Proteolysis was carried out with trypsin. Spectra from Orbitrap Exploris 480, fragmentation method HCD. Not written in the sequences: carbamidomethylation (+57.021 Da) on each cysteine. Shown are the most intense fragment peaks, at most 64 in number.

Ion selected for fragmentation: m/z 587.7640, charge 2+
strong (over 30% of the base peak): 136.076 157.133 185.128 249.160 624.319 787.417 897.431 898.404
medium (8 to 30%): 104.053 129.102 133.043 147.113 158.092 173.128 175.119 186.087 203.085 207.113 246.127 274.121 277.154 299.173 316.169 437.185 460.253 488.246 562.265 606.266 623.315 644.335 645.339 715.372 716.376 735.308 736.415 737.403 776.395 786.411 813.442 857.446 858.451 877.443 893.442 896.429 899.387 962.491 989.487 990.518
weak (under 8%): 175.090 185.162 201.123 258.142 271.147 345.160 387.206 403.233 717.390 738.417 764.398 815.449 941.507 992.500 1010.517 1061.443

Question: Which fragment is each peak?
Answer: y_1 +R at 175.119 | y_6 at 606.266 | y_7 +E at 735.308 | y_9 +YY at 1061.443 | b_2 +LY at 277.154 | y_1-NH3 at 158.092 | a_2 at 249.160 | imm. M at 104.053 | imm. Y at 136.076

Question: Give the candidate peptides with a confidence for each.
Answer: LYYEGMDAGR, probability 99%
Apparently also in the isolation window: LAMAAAGVPTDR/2 at m/z 586.81, with b_2 at 185.128 | b_3 at 316.169 | b_4 at 387.206 | y_4 at 488.246 | y_6 at 644.335 | y_7 at 715.372 | y_8 at 786.411 | y_9 at 857.446